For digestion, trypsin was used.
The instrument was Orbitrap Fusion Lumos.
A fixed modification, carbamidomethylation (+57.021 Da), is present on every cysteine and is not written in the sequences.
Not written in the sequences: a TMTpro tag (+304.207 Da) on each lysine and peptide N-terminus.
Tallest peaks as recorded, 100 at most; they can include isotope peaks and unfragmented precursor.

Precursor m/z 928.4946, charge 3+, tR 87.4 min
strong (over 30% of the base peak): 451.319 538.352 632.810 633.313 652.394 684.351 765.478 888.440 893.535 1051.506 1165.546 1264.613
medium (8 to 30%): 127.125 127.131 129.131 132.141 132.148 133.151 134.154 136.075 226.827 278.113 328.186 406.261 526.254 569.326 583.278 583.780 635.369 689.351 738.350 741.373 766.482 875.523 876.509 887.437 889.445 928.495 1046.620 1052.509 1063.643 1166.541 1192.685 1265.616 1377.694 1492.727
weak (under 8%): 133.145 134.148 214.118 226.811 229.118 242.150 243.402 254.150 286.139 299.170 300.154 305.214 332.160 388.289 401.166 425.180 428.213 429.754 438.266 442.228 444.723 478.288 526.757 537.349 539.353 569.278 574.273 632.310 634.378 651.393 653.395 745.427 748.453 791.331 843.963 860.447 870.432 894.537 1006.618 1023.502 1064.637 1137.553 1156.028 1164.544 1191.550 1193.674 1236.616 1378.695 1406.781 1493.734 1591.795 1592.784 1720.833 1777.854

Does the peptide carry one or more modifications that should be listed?
Yes. Mods: deamidation on N3.

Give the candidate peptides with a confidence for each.
TYN(+0.98)GFYNVLDVEGIQLNSK (almost certain)

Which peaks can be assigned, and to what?
b(5) = 888.440; y(3) = 652.394; b(7) = 1165.546; y(4) = 765.478; b(6) = 1051.506; y(2) = 538.352; y(5) = 893.535; y(1) = 451.319; b(8) = 1264.613; b(3) = 684.351; y(5)-NH3 = 876.509; b(10) = 1492.727; b(4) = 741.373; internal YN = 278.113; y(7) = 1063.643; b(5) isotope = 889.445; immonium Y = 136.075; b(2) = 569.326; reporter = 129.131; reporter = 134.154; b(9) = 1377.694; b(7) isotope = 1166.541; reporter = 127.131; b(1) = 406.261; reporter = 127.125; prec+++ = 928.495; reporter = 133.151; y(8) = 1192.685; b(8) isotope = 1265.616; b(6) isotope = 1052.509; reporter = 132.141; y(3)-NH3 = 635.369; internal VLD = 328.186; y(7)-NH3 = 1046.620; reporter = 132.148; y(4) isotope = 766.482; y(5)-H2O = 875.523; y(3) isotope = 653.395; reporter = 133.145; reporter = 134.148; internal DVEG = 401.166; a(5) = 860.447; y(4)-NH3 = 748.453; y(5) isotope = 894.537; internal VEG = 286.139; b(5)-H2O = 870.432; y(5)-H2O++ = 438.266; y(3)-H2O = 634.378; internal GIQ = 299.170; intact tag = 305.214; y(10) = 1406.781; internal LD = 229.118; internal NVLD = 442.228; y(6) = 1006.618; internal NV = 214.118; b(10) isotope = 1493.734; a(6) = 1023.502; b(11) = 1591.795; internal IQ = 242.150; y(2) isotope = 539.353; a(8) = 1236.616; a(7) = 1137.553; y(7) isotope = 1064.637; b(12) = 1720.833; b(9) isotope = 1378.695; internal FYN = 425.180; internal EGI = 300.154; b(13) = 1777.854; internal EGIQ = 428.213

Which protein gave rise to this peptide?
Lipoprotein (Bd3129, Q6MIM5), residues 48 to 66.